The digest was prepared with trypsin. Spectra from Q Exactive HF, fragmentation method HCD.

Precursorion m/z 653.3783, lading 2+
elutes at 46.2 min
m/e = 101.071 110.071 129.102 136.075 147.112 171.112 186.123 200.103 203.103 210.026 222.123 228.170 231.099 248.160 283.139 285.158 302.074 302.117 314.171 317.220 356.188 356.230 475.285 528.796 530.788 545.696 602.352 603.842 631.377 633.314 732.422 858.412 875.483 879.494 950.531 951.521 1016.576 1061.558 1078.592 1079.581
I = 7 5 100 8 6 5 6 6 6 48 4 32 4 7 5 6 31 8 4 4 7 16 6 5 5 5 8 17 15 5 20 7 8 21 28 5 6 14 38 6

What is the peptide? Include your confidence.
VKQAFTGVAGVTK - very high

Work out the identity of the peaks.
129.102 -> y1-H2O, 1078.592 -> y11, 228.170 -> b2, 950.531 -> y10, 879.494 -> y9, 732.422 -> y8, 603.842 -> y12++, 356.230 -> b3, 631.377 -> y7, 1061.558 -> y11-NH3, 101.071 -> immonium Q, 248.160 -> y2, 475.285 -> y5, 147.112 -> y1, 200.103 -> internal QA, 530.788 -> y11-H2O++, 171.112 -> internal VA

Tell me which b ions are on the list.
b2 and b3.

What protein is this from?
Carbonate dehydratase (BSQ49_02150, A0A3S6QMD1, Liquorilactobacillus hordei), residues 19 to 31.

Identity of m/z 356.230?
m/z 356.230 = b3; the first 3 residues (VKQ), charge 1+.

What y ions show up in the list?
y1, y2, y5, y7, y8, y9, y10, y11 and y12.